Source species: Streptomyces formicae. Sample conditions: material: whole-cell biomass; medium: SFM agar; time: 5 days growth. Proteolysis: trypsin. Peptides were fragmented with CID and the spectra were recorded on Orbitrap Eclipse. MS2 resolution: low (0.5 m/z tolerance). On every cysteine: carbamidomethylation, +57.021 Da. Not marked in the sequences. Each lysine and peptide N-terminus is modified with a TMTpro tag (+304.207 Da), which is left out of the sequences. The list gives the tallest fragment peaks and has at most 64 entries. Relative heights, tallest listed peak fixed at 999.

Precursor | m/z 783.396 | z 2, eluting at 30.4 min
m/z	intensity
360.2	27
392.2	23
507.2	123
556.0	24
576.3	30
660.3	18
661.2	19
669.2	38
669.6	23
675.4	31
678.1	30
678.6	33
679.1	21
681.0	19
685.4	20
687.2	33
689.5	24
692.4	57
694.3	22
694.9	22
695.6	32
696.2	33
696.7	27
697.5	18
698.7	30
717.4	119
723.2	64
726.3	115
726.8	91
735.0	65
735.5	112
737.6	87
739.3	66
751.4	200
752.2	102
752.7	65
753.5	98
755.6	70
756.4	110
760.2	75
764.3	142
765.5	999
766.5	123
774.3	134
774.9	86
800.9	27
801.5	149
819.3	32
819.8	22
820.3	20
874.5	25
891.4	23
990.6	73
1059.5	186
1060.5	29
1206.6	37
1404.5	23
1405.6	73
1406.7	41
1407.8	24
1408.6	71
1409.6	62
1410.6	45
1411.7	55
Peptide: SDGQQAVSEQGR
Confidence in the match: strong, 90%
Mods: only the fixed ones
Molecular formula: C56[13C]7H105N19[15N]2O25
Calculated monoisotopic mass: 1564.7766 Da
Explained intensity: 15%
Backbone bonds with an ion: 6 of 11
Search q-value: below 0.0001
Protein match: Mycothiol acetyltransferase (mshD, A0A291QAJ3)
Residues: 43-54
Species: Streptomyces formicae
Order not fixed by the main ion series: G3-Q4, Q5-A6, S8-E9, Q10-R12
Ion assignments: {"y3": 360.2, "b1": 392.2, "b2": 507.2, "y5": 576.3, "b4": 692.4, "parent-H2O^2+": 774.3, "b6": 891.4, "b7": 990.6, "y10": 1059.5, "b9": 1206.6}